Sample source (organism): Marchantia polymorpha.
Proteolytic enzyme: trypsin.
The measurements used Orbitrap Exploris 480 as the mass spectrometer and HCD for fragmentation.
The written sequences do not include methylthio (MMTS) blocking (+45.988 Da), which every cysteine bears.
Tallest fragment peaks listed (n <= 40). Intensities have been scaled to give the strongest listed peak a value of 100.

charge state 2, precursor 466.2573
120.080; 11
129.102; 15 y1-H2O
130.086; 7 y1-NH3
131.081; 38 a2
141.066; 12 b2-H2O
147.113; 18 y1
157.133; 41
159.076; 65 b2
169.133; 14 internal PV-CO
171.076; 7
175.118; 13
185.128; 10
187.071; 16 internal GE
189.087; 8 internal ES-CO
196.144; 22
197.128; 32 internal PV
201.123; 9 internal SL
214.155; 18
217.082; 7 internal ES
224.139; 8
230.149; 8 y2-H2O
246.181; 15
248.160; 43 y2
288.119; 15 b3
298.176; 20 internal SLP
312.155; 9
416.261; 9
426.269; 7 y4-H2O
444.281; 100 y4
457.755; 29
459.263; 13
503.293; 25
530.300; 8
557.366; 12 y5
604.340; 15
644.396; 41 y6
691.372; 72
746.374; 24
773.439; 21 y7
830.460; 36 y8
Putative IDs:
1. TGESLPVTK (prob. 99%)
Mods: none
Theoretical neutral mass: 930.5022 Da
Precursor mass error: -2.3 ppm
Share of listed intensity explained: 61%
Neutral mass: 930.500 Da
Cleavage: one end was not made by the enzyme
Residues the ladder does not order: P6-V7